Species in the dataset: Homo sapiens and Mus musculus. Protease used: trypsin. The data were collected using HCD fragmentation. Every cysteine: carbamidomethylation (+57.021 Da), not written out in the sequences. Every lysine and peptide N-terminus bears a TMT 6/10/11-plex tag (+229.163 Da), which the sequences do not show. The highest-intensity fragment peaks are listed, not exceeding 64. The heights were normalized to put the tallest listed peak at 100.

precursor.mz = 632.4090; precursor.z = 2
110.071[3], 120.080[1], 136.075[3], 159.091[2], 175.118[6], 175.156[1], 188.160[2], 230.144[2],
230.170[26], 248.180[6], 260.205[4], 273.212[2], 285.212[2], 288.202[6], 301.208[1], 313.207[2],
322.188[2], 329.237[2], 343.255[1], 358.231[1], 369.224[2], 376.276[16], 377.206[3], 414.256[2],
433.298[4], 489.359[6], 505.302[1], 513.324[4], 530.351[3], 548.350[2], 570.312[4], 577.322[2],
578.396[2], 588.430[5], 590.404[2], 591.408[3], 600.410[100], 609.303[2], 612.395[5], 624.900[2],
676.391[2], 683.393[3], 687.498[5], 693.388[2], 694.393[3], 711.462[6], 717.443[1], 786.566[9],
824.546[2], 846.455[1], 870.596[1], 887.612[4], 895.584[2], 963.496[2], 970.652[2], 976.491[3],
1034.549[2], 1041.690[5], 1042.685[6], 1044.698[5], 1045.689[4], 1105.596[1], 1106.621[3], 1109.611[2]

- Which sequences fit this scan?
  - M(ox)TVVVLK [very strong, 99%]

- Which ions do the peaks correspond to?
  intact tag 230.17; y1 376.28; b1 377.21; b2-CH4SO 414.26; y2 489.36; b3-CH4SO 513.32; b3 577.32; y3 588.43; parent-CH4SO^2 600.41; b4-CH4SO 612.40; b4 676.39; y4 687.50; b5-CH4SO 711.46; y5 786.57; b6-CH4SO 824.55; y6 887.61

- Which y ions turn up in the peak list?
  y1, y2, y3, y4, y5 and y6.

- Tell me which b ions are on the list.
  b1, b3 and b4.

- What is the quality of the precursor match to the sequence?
  m/z calculated: 632.4092. Resulting error: -0.3 ppm.